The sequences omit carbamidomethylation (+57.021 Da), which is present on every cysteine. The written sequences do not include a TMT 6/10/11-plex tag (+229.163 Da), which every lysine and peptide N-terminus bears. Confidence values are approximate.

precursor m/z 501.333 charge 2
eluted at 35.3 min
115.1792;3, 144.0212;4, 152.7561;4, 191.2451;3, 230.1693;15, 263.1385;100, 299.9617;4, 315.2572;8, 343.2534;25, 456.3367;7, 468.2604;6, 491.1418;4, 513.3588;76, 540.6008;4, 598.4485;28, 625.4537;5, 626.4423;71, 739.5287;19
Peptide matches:
  ILGIIPF, probability 0.98
Mods: only the fixed ones | Intensity explained: 90% | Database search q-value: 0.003 | Source protein: Toxic anion resistance protein (D0Y83_15550, A0A222ET88) | Location: 134-140 | Measured neutral mass: 1000.651 Da | Order not shown by the fragments: P6-F7
Fragment matches: 263.1385 is y(2); 343.2534 is b(1); 456.3367 is b(2); 513.3588 is b(3); 626.4423 is b(4); 739.5287 is b(5); 315.2572 is a(1); 598.4485 is a(4); 230.1693 is cleaved tag

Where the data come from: Species sampled: Qipengyuania flava. Peptides were produced with trypsin as the protease. Mass spectrometer Q Exactive Plus, fragmentation HCD.